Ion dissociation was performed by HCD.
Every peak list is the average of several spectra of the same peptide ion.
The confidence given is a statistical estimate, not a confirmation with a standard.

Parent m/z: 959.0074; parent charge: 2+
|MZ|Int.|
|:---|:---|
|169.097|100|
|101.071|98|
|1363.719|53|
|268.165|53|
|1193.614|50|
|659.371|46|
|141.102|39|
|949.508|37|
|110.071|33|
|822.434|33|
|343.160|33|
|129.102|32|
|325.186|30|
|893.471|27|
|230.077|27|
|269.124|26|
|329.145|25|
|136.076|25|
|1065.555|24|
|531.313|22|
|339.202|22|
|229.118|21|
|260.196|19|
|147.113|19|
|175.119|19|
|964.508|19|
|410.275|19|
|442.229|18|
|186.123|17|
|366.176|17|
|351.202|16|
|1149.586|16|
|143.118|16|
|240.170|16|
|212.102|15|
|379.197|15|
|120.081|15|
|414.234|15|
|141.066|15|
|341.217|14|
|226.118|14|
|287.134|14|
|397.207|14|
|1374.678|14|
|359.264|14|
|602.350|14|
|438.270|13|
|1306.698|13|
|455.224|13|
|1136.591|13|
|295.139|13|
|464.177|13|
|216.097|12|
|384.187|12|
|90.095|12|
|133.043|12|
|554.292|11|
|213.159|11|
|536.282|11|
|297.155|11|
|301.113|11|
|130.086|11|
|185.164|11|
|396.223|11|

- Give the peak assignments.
  y1 = 147.113 | y2 = 260.196 | y3 = 359.264 | y5 = 531.313 | y6 = 602.350 | y7 = 659.371 | y8 = 822.434 | y9 = 893.471 | y10 = 964.508 | y11 = 1065.555 | y12 = 1136.591 | y13 = 1193.614 | y14 = 1306.698 | y15 = 1363.719 | b3 = 287.134 | b4 = 384.187 | b5 = 455.224 | b6 = 554.292 | y1-H2O = 129.102 | y1-NH3 = 130.086 | b2-H2O = 141.066 | b3-H2O = 269.124 | b4-H2O = 366.176 | b6-H2O = 536.282 | int. PAV = 268.165 | int. QPA = 297.155 | int. GAGD = 301.113 | int. PAVG = 325.186 | int. AVGL = 341.217 | int. AGDV = 343.160 | int. QPAV = 396.223 | int. PAVGL = 438.270 | imm Q = 101.071 | imm Y = 136.076

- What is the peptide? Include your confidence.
  ASQPAVGLGATAAYGAGDVLK
Probability: 99%

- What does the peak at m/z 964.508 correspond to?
  The ion y10 accounts for m/z 964.508: the last 10 residues (AAYGAGDVLK), charge 1+.